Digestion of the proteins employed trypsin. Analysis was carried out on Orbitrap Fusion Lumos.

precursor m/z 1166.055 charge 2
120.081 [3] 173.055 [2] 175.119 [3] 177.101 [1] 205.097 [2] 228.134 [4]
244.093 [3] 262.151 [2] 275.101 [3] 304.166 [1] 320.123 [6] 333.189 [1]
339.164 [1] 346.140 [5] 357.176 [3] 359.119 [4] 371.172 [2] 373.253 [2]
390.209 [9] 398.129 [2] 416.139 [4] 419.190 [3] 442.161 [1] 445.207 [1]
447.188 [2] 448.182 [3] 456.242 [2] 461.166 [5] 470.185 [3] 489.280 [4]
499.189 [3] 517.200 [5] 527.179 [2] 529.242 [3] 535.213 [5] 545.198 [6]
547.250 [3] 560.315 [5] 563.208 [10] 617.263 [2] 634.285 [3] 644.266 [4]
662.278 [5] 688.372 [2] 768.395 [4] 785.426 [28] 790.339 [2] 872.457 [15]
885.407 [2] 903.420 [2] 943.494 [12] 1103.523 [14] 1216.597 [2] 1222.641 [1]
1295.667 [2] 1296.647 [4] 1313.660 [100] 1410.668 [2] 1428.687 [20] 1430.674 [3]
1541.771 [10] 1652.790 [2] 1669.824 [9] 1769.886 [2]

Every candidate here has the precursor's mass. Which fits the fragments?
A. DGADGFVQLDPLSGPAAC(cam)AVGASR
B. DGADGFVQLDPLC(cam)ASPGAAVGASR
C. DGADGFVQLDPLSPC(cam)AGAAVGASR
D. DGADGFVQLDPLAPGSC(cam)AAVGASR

B, sequence DGADGFVQLDPLC(cam)ASPGAAVGASR.

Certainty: 99%
Peak identities:
- y1, 175.119
- y2, 262.151
- y3, 333.189
- y4, 390.209
- y5, 489.280
- y6, 560.315
- y8, 688.372
- y9, 785.426
- y10, 872.457
- y11, 943.494
- y12, 1103.523
- y13, 1216.597
- y14, 1313.660
- y15, 1428.687
- y16, 1541.771
- y17, 1669.824
- b2, 173.055
- b3, 244.093
- b4, 359.119
- b5, 416.139
- b6, 563.208
- b7, 662.278
- b8, 790.339
- b9, 903.420
- y9-NH3, 768.395
- y15-H2O, 1410.668
- y17-NH3, 1652.790
- b5-H2O, 398.129
- b6-H2O, 545.198
- b7-H2O, 644.266
- b9-H2O, 885.407
- a6, 535.213
- a7, 634.285
- GF-CO internal, 177.101
- GF internal, 205.097
- VQ internal, 228.134
- GFV internal, 304.166
- DGF internal, 320.123
- QLD internal, 357.176
- PLC(cam) internal, 371.172
- DGFV internal, 419.190
- VQLD internal, 456.242
- PLC(cam)AS internal, 529.242
- imm F, 120.081